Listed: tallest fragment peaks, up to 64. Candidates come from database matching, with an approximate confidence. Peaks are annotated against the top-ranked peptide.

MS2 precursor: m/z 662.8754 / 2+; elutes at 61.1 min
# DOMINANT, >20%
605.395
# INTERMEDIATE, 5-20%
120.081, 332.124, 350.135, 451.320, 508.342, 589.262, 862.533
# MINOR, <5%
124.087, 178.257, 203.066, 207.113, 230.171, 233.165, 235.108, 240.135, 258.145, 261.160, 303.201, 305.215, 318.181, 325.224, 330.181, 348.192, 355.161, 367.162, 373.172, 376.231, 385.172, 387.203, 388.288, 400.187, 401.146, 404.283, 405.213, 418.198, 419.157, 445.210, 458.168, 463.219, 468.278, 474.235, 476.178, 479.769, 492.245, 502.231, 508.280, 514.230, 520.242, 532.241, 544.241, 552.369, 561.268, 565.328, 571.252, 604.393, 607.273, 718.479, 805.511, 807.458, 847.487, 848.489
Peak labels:
120.081: immonium F
203.066: b2
207.113: internal-SF-CO
233.165: internal-FL-CO
235.108: internal-SF
240.135: internal-LGS-H2O
258.145: internal-LGS
261.160: internal-FL
305.215: tag ion
318.181: internal-FLG
330.181: internal-SFL-H2O
332.124: b3-H2O
348.192: internal-SFL
350.135: b3
405.213: internal-SFLG
445.210: b4-H2O
451.320: y1
463.219: b4
492.245: a5
502.231: b5-H2O
508.342: y2
520.242: b5
589.262: b6-H2O
605.395: y3
607.273: b6
718.479: y4
805.511: y5
862.533: y6
Best candidate: DSFLGSIPGK[+304.2071]
ID confidence: 99%
Mods: a TMTpro tag on K10
Elemental formula: C54[13C]7H98N12[15N]2O18
Theoretical neutral mass: 1323.7359 Da
Error: +0.3 ppm
Intensity explained: 76%
Bond coverage: 8 of 9
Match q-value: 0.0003
Protein match: Isoleucine--tRNA ligase, mitochondrial (Iars2, Q8BIJ6)
Residues: 887-896

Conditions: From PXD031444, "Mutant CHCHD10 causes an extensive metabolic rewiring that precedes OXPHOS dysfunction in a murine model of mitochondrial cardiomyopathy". The sample was taken from Mus musculus. Heart tissue was minced, homogenized and lysed in 9 M urea, 50 mM Tris pH 8 with phosphatase and protease inhibitors. LC-MS/MS was run on an Orbitrap Fusion Lumos. The sample: material: heart. Protein cleavage by trypsin. The peptide ions were fragmented by HCD; the mass spectrometer was Orbitrap Fusion Lumos.